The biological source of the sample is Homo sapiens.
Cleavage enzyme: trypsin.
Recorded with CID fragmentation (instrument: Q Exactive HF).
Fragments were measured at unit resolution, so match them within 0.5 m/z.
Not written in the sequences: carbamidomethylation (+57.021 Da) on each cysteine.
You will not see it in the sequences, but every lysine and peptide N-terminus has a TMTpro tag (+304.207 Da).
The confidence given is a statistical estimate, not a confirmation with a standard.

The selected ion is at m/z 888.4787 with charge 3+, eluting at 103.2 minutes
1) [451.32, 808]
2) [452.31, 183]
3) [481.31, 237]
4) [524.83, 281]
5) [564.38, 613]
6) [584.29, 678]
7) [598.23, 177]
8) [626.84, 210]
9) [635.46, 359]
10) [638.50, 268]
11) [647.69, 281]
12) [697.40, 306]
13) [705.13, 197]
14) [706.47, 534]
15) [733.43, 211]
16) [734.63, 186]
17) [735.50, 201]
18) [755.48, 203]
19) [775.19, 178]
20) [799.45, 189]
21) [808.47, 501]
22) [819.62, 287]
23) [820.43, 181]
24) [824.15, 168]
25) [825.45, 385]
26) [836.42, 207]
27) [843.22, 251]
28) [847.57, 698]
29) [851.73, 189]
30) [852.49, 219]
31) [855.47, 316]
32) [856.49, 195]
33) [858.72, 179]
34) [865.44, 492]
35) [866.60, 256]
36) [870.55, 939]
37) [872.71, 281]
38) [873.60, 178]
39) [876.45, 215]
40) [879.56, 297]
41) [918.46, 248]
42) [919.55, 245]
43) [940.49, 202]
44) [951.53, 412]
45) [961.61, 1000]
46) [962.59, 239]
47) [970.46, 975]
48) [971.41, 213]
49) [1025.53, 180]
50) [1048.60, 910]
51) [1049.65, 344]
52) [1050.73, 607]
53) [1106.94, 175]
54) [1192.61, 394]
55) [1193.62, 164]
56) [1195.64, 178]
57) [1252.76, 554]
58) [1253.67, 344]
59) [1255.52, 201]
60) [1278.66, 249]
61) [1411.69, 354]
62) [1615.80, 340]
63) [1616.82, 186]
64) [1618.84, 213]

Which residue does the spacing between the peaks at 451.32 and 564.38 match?
Here the gap is 113.06, a match for leucine or isoleucine (L/I) with its residue mass of 113.08.

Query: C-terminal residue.
Lysine, K.

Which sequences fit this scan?
#1 GSPSSYSPSTGVGFSPTQALK	99%

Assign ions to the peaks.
{"451.32": "y1", "452.31": "y1 isotope", "481.31": "y6 2+", "524.83": "y7 2+", "564.38": "y2", "626.84": "y9 2+", "635.46": "y3", "697.40": "b12-H2O 2+", "705.13": "y11 2+", "706.47": "b12 2+", "755.48": "y12 2+", "799.45": "y13 2+ or b14-H2O 2+", "808.47": "b14 2+", "847.57": "y14 2+", "855.47": "a6", "865.44": "b6-H2O", "866.60": "b6-H2O isotope", "961.61": "y6", "962.59": "y6 isotope", "970.46": "b7", "971.41": "b7 isotope", "1048.60": "y7", "1049.65": "y7 isotope", "1050.73": "b19 2+", "1106.94": "b20 2+", "1195.64": "y8", "1252.76": "y9", "1253.67": "y9 isotope", "1255.52": "b10", "1411.69": "b12", "1615.80": "b14", "1616.82": "b14 isotope"}

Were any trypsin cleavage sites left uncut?
It has none.

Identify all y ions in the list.
y1, y2, y3, y6, y7, y8, y9, y11, y12 and y14.

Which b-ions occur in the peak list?
b7, b10, b12, b14, b19 and b20.